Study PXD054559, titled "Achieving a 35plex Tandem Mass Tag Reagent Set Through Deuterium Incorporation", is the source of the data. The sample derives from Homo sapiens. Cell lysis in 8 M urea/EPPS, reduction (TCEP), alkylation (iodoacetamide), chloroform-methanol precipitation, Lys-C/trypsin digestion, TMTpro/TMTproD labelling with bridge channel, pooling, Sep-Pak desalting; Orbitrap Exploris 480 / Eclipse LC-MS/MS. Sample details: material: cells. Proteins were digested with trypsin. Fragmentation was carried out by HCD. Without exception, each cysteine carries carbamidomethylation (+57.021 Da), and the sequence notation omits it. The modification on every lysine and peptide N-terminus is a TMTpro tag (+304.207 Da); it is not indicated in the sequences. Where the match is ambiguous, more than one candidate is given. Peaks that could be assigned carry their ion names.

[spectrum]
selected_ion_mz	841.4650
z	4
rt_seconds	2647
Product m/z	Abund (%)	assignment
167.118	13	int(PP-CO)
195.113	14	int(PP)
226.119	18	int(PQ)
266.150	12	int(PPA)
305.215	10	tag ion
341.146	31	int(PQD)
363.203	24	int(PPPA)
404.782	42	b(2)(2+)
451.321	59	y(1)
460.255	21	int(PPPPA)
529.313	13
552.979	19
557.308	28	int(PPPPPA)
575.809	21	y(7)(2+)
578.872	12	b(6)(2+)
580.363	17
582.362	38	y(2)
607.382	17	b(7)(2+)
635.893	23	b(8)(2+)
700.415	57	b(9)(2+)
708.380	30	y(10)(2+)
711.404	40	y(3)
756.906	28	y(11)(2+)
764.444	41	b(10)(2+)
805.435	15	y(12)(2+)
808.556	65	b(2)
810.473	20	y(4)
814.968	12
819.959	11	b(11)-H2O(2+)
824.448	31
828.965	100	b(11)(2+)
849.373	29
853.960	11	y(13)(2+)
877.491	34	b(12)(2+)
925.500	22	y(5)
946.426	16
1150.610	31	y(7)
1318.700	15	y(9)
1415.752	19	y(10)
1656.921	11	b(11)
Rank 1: AKPPPGGGEQEPPPPPAPQDVEMK (99%)
Mods: only the fixed ones
Precursor mass error: +4.4 ppm
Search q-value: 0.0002
Source protein: 26S proteasome non-ATPase regulatory subunit 3 (PSMD3, O43242)
Protein positions: 15-38
Order taken from the database: A1-K2, P3-G6, P16-A17, P18-Q19